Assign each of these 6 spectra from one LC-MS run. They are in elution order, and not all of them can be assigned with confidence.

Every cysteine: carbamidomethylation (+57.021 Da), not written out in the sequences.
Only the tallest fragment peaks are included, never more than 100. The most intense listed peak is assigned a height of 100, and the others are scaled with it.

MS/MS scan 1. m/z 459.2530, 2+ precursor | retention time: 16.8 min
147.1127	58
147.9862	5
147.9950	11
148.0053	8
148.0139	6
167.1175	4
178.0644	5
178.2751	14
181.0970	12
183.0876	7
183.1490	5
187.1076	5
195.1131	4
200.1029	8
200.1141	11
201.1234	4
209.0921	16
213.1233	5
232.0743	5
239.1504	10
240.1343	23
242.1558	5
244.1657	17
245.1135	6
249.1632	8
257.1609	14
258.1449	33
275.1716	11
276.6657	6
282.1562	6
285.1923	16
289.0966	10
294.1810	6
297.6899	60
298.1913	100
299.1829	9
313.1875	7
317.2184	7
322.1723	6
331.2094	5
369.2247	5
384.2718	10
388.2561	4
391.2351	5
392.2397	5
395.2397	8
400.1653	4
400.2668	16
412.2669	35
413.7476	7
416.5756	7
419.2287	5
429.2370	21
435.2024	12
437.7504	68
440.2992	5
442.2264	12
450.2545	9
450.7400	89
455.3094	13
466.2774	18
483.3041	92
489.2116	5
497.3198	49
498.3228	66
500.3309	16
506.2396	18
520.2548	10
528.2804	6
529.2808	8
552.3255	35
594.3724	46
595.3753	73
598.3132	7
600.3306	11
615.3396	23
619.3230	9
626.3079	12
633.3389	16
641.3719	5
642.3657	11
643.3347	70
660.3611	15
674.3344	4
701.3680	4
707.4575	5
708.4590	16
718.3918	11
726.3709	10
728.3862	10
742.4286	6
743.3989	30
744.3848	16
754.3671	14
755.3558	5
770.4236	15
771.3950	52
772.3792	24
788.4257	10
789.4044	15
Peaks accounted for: 147.11 [y1], 200.11 [b1], 242.16 [b4 2+], 245.11 [y4-NH3 2+], 257.16 [y2-H2O], 258.14 [y2-NH3], 275.17 [y2], 282.16 [b2-NH3], 299.18 [b2], 322.17 [b5 2+], 384.27 [a3], 395.24 [b3-NH3], 412.27 [b3], 435.20 [y3], 450.74 [precursor-NH3 2+], 455.31 [a4], 466.28 [b4-NH3], 483.30 [b4], 489.21 [y4-NH3], 506.24 [y4], 615.34 [a5], 619.32 [y5], 626.31 [b5-NH3], 643.33 [b5], 701.37 [y6-NH3], 718.39 [y6], 743.40 [a6], 754.37 [b6-NH3], 771.40 [b6]
Ranked matches:
1) (+43.01)-RVIACQK, probability 0.90
Bond coverage: 6 of 6

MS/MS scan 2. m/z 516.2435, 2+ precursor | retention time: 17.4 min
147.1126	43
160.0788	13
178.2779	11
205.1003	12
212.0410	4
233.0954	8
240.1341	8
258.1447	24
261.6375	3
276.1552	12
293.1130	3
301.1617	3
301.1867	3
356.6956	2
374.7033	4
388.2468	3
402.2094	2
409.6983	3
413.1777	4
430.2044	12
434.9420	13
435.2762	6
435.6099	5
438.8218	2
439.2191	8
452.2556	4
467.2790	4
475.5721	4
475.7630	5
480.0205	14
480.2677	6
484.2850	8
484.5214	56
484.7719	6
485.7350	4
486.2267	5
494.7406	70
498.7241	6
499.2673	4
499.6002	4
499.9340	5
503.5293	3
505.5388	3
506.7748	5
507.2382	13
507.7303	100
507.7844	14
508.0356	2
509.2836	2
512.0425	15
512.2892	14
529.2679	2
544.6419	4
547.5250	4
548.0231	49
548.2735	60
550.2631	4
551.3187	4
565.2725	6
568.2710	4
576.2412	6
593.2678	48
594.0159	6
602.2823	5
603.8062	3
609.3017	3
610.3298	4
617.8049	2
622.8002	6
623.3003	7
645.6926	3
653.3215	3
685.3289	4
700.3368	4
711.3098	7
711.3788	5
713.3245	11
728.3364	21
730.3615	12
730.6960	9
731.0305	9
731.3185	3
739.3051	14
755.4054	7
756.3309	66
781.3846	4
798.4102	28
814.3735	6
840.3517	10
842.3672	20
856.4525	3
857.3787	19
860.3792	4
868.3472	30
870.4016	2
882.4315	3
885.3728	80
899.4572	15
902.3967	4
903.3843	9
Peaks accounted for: 147.11 [y1], 258.14 [y2-H2O], 276.16 [y2], 301.16 [b2], 402.21 [a3], 413.18 [b3-NH3], 430.20 [b3], 439.22 [y3], 507.24 [precursor-H2O 2+], 507.73 [precursor-NH3 2+], 565.27 [a4], 576.24 [b4-NH3], 593.27 [b4], 602.28 [y4], 728.34 [a5], 731.32 [y5], 739.31 [b5-NH3], 756.33 [b5], 857.38 [a6], 868.35 [b6-NH3], 870.40 [y6-NH3], 885.37 [b6]
Ranked matches:
1) (+43.01)-TREYYEK, probability 0.85
Bond coverage: 5 of 6

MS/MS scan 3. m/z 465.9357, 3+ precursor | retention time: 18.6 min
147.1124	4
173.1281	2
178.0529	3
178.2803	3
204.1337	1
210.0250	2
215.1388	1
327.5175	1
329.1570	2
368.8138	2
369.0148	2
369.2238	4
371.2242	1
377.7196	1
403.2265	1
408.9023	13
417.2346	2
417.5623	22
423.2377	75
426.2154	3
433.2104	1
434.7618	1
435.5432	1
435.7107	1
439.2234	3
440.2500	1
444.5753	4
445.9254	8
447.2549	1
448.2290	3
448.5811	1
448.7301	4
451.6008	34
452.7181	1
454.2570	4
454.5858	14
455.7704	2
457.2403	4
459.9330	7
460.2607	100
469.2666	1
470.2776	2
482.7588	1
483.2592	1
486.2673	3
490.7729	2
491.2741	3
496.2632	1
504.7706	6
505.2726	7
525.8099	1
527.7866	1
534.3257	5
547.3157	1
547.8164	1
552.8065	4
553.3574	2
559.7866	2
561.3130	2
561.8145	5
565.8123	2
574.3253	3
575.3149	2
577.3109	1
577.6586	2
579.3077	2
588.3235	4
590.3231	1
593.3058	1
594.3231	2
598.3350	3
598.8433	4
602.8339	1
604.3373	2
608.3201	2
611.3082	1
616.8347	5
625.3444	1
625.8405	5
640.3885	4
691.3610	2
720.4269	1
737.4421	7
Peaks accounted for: 147.11 [y1], 204.13 [y2], 329.16 [b2], 377.72 [b6 2+], 447.25 [b7-NH3 2+], 455.77 [b7 2+], 459.93 [precursor-H2O 3+], 460.26 [precursor-NH3 3+], 469.27 [y10-NH3 2+], 486.27 [y6], 525.81 [y11-NH3 2+], 534.33 [y11 2+], 552.81 [b10-NH3 2+], 561.31 [b10 2+], 588.32 [b11-NH3 2+], 590.32 [y12-NH3 2+], 598.34 [b5], 598.84 [y12 2+], 616.83 [b12-NH3 2+], 625.34 [b12 2+]
Ranked matches:
1) (+43.01)-RELGVRRPGGAGK, probability 0.70

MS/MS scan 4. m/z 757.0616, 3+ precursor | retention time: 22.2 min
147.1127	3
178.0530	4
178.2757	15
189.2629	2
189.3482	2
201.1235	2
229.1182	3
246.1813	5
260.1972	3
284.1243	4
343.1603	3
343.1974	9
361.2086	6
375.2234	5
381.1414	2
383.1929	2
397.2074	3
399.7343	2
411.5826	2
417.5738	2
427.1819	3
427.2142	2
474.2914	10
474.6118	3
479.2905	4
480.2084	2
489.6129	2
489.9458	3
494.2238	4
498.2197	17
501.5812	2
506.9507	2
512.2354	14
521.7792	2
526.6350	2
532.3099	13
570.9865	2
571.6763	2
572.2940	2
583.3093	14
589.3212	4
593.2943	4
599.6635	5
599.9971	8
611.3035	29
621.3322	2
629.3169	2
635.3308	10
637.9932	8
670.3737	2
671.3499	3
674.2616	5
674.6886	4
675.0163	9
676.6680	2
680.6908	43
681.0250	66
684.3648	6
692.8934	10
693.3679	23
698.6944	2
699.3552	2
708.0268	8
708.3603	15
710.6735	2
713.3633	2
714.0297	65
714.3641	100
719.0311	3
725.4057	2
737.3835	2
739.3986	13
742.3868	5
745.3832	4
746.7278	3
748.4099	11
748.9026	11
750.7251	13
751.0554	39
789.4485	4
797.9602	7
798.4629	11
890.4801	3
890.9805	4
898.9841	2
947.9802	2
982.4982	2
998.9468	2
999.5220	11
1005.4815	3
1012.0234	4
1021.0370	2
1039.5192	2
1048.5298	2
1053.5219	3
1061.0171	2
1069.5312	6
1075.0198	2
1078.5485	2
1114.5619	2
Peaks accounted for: 147.11 [y1], 201.12 [a2], 229.12 [b2], 343.16 [b3], 635.33 [b11 2+], 670.37 [y12 2+], 674.26 [b6], 680.69 [y18 3+], 681.03 [y18 3+ isotope], 719.03 [y19 3+], 750.73 [precursor-H2O 3+], 751.06 [precursor-NH3 3+], 789.45 [y14-NH3 2+], 797.96 [y14 2+], 798.46 [y14 2+ isotope], 890.48 [y16-NH3 2+], 890.98 [y16-NH3 2+ isotope], 898.98 [y16 2+], 982.50 [y9-NH3], 999.52 [y9], 1012.02 [y18-NH3 2+], 1069.53 [y19-NH3 2+]
Ranked matches:
1) IDNESDVRAIRPGPRQTSEK as its M+1 isotope, probability 0.60

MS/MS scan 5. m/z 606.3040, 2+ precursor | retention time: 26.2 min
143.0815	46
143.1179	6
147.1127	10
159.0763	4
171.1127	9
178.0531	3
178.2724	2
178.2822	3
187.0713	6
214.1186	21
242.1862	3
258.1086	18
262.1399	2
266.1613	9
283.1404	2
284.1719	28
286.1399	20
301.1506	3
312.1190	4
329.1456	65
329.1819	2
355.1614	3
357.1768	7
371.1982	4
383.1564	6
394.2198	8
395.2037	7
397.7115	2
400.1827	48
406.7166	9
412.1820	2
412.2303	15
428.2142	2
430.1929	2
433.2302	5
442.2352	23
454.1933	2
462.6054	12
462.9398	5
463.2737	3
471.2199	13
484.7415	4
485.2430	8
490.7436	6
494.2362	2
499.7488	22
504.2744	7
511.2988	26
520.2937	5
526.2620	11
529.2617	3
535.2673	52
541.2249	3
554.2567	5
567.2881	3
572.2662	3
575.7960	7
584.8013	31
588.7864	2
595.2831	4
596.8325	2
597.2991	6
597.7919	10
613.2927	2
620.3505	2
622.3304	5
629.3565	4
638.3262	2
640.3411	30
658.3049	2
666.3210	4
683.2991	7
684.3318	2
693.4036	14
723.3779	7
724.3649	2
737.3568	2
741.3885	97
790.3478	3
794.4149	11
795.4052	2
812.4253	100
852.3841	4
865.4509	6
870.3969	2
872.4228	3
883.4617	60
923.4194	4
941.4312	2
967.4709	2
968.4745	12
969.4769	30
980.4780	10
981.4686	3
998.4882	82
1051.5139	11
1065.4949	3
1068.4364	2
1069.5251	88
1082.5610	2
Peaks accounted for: 143.08 [b1], 147.11 [y1], 159.08 [AD-CO internal], 187.07 [AD internal], 214.12 [b2], 258.11 [ADA internal], 266.16 [y2-H2O], 284.17 [y2], 301.15 [a3], 329.15 [b3], 357.18 [EVQ internal], 371.20 [y6 2+], 394.22 [y3-H2O], 395.20 [y3-NH3], 397.71 [y7-H2O 2+], 400.18 [b4], 406.72 [y7 2+], 412.23 [y3], 433.23 [y8-H2O 2+], 442.24 [y8 2+], 471.22 [b5], 490.74 [y9-H2O 2+], 494.24 [EVQH internal], 499.75 [y9 2+], 511.30 [y4], 526.26 [y10-H2O 2+], 535.27 [y10 2+], 554.26 [b6-H2O], 572.27 [b6], 597.30 [precursor-H2O 2+], 597.79 [precursor-NH3 2+], 622.33 [y5-H2O], 640.34 [y5], 683.30 [b7-H2O], 723.38 [y6-H2O], 724.36 [y6-NH3], 741.39 [y6], 794.41 [y7-H2O], 795.41 [y7-NH3], 812.43 [y7], 865.45 [y8-H2O], 883.46 [y8], 980.48 [y9-H2O], 981.47 [y9-NH3], 998.49 [y9], 1051.51 [y10-H2O], 1065.49 [b10], 1069.53 [y10]
Ranked matches:
1) (+43.01)-VADAATEVQHK, probability 0.90
Bond coverage: 10 of 10

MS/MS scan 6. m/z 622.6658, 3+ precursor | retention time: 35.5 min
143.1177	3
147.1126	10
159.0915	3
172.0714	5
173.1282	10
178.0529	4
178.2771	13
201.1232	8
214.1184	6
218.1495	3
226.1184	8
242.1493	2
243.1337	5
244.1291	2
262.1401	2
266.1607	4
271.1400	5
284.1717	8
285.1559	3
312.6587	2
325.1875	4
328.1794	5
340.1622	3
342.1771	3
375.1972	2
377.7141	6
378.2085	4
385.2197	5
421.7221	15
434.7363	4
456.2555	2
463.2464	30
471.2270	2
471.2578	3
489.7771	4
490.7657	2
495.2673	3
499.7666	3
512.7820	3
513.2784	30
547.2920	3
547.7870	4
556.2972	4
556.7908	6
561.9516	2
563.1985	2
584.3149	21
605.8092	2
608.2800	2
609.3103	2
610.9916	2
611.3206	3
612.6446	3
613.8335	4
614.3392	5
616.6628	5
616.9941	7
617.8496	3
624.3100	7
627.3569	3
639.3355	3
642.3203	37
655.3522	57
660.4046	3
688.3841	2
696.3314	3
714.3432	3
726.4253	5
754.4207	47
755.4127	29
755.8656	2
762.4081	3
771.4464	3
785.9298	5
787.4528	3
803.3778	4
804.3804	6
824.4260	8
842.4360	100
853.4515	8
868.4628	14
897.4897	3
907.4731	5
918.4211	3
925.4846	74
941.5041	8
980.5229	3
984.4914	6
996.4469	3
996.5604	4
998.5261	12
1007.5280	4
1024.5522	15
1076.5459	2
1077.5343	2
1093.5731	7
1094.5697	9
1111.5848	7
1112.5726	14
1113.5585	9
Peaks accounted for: 147.11 [y1], 172.07 [NG internal], 173.13 [SL-CO internal], 201.12 [SL internal], 214.12 [VN internal], 226.12 [GVS-H2O internal], 243.13 [LE internal], 244.13 [GVS internal], 266.16 [y2-H2O], 271.14 [VNG internal], 284.17 [y2], 285.16 [AVN internal], 312.66 [y6-H2O 2+], 328.18 [b6 2+], 342.18 [AVNG internal], 377.71 [b7 2+], 378.21 [y7 2+], 385.22 [y3], 421.72 [y8 2+], 434.74 [b8 2+], 456.26 [y4], 463.25 [b9 2+], 471.23 [b4], 471.26 [y9 2+], 490.77 [y10-H2O 2+], 495.27 [y5-H2O], 499.77 [y10 2+], 512.78 [b10 2+], 513.28 [y5], 547.29 [b11-H2O 2+], 547.79 [b11-NH3 2+], 556.30 [b11 2+], 556.79 [y11 2+], 584.31 [b5], 616.66 [precursor-H2O 3+], 616.99 [precursor-NH3 3+], 624.31 [y6-H2O], 627.36 [a6], 642.32 [y6], 655.35 [b6], 726.43 [a7], 754.42 [b7], 824.43 [y8-H2O], 842.44 [y8], 868.46 [b8], 897.49 [a9], 907.47 [b9-H2O], 925.48 [b9], 941.50 [y9], 980.52 [y10-H2O], 996.56 [a10], 998.53 [y10], 1007.53 [b10-NH3], 1024.55 [b10], 1093.57 [b11-H2O], 1094.57 [b11-H2O isotope], 1111.58 [b11], 1112.57 [y11]
Ranked matches:
1) (+43.01)-GDRVLAVNGVSLEGATHK, probability 0.80

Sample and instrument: The study's record names Homo sapiens and Mus musculus. The study asks how the dioxygenase JMJD5 acts on its targets and identifies arginine hydroxylation of ISY1, which then inhibits PRMT6. These runs analyse ISY1 in the presence of wild-type or catalytically dead JMJD5, in triplicate, presumably to detect the JMJD5-dependent hydroxylation. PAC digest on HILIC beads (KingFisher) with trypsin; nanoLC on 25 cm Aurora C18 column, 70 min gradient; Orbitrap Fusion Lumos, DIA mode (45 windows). Conditions of this sample: genotype: JMJD5 catalytically dead mutant. Digestion enzyme: trypsin. Peptides were fragmented with HCD and the spectra were recorded on Orbitrap Fusion Lumos.